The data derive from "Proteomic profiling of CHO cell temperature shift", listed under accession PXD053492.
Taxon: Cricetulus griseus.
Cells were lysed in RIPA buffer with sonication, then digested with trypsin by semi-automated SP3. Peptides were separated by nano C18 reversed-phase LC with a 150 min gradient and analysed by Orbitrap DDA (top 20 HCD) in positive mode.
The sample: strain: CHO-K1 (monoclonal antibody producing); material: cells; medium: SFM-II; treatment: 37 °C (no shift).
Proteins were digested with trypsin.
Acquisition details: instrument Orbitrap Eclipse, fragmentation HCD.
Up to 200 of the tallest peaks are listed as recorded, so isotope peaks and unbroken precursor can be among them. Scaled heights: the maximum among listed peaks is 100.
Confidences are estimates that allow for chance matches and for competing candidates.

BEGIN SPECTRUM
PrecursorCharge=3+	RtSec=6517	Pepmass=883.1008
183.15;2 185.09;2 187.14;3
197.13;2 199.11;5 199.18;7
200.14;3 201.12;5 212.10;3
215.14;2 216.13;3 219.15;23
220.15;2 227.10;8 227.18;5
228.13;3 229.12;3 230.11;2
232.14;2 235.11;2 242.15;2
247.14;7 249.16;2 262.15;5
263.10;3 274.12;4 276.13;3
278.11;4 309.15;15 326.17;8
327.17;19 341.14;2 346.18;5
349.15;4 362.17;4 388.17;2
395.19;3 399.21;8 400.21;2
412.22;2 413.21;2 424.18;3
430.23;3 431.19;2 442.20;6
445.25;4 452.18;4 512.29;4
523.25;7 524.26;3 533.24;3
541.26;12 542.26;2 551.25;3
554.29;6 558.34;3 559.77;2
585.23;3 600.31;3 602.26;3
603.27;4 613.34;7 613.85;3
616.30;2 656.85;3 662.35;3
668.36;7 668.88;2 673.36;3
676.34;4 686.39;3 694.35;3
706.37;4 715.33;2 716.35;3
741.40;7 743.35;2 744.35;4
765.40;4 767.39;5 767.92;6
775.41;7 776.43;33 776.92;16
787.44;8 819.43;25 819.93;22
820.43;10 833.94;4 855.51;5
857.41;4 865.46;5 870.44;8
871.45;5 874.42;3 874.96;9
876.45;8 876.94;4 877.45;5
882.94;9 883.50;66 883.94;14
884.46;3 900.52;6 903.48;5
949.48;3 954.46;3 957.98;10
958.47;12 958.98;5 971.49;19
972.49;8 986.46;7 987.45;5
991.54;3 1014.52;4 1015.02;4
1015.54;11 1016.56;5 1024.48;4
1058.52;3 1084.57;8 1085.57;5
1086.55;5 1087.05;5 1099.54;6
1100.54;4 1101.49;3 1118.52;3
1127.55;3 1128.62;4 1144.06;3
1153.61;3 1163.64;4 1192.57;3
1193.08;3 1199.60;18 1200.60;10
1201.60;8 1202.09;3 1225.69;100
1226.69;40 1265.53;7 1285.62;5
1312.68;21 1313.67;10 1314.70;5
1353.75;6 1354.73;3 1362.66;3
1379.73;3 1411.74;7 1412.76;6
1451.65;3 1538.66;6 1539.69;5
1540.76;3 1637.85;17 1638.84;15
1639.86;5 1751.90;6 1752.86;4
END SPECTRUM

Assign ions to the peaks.
a2 at 219.15, a2 13C at 220.15, b2 at 247.14, y2 at 262.15, int PEV at 326.17, int NPE at 341.14, b3 at 362.17, y3 at 399.21, y4 at 512.29, b5 at 533.24, y10^2 at 600.31, b6-H2O at 602.26, y5 at 613.34, y11^2 at 656.85, y12^2 at 706.37, b7-H2O at 715.33, y6 at 741.40, y14^2 at 819.43, y14^2 13C at 819.93, y14^2 13C2 at 820.43, y7 at 870.44, y7 13C at 871.45, y15^2 at 876.45, y15^2 13C at 876.94, y15^2 13C2 at 877.45, y16-NH3^2 at 949.48, y8-NH3 at 954.46, y16^2 at 957.98, y16^2 13C at 958.47, y16^2 13C2 at 958.98, y8 at 971.49, y8 13C at 972.49, y17^2 at 1014.52, y17^2 13C at 1015.02, y9 at 1084.57, y9 13C at 1085.57, y19^2 at 1086.55, y19^2 13C at 1087.05, y21-NH3^2 at 1192.57, y21-NH3^2 13C at 1193.08, y10 at 1199.60, y10 13C at 1200.60, y10 13C2 at 1201.60, y11 at 1312.68, y12 at 1411.74, y12 13C at 1412.76, y14 at 1637.85, y14 13C at 1638.84, y14 13C2 at 1639.86, y15 at 1751.90

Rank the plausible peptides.
VFDNGSIYNPEVLDITEQTLHSR
Confidence in the match: 0.99

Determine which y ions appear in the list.
y2, y3, y4, y5, y6, y7, y8, y9, y10, y11, y12, y14, y15, y16, y17 and y19.

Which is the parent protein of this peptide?
Translational activator GCN1-like protein (H671_4g13390, A0A061I4X0), residues 16 to 38; the same sequence is also encoded elsewhere (other genes: 2).